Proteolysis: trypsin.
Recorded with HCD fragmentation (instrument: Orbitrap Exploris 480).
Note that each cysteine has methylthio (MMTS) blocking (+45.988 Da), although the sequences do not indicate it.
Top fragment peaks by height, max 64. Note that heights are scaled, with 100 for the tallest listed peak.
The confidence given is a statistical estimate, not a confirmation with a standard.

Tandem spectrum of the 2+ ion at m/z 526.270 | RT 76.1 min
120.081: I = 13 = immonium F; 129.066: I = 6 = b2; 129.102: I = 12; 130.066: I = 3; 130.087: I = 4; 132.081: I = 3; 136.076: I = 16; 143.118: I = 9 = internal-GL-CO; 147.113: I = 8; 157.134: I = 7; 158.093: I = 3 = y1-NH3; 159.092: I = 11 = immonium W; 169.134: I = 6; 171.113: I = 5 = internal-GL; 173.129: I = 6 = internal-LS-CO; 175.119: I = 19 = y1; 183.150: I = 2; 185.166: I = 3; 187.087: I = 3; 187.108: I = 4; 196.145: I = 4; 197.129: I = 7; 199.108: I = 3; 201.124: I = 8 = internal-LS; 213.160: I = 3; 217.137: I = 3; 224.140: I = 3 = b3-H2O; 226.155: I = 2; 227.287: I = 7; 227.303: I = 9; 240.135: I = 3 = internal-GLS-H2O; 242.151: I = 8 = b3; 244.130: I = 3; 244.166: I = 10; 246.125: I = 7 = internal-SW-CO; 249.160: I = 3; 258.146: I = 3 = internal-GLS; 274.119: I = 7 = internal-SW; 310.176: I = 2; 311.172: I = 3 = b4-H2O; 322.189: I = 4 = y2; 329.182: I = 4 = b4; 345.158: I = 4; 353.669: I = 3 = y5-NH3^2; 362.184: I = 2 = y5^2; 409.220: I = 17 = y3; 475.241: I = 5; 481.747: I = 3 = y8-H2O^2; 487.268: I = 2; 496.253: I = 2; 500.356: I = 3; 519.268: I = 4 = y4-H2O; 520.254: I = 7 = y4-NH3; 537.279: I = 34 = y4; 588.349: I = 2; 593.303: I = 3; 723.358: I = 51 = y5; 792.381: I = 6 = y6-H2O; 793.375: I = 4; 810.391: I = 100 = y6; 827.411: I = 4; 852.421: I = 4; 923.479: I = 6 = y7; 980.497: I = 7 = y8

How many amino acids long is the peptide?
Its length is 9 residues.

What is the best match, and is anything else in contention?
AGLSWQSFR
Estimated probability: 99%

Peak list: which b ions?
b2, b3 and b4.

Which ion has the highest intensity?
m/z 810.391 = y6; the last 6 residues (SWQSFR), charge 1+.